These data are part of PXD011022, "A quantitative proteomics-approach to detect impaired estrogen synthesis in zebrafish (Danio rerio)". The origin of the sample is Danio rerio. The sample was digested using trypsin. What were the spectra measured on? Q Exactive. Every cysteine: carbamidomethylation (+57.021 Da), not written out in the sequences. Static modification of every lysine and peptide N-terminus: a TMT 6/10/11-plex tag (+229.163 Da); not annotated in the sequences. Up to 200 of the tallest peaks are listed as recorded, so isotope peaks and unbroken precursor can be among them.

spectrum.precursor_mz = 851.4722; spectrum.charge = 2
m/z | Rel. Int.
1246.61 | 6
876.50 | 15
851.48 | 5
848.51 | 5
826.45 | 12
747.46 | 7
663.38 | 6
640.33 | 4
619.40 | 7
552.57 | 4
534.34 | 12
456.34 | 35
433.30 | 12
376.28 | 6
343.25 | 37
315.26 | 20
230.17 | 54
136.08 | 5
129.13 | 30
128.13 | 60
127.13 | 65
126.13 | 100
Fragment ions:
* 376.28 = y1
* 433.30 = y2
* 534.34 = y3
* 663.38 = y4
* 826.45 = y5
* 1246.61 = y8
* 343.25 = b1
* 456.34 = b2
* 619.40 = b3
* 747.46 = b4
* 876.50 = b5
* 315.26 = a1
* 848.51 = a5
* 851.48 = precursor²⁺
* 136.08 = Y immonium
* 230.17 = cleaved tag
* 126.13 = reporter
* 127.13 = reporter
* 128.13 = reporter
* 129.13 = reporter
Putative peptide: LIYQEYETGK [confident, 99%]
Monoisotopic mass: 1700.9391 Da; Error: -5.4 ppm; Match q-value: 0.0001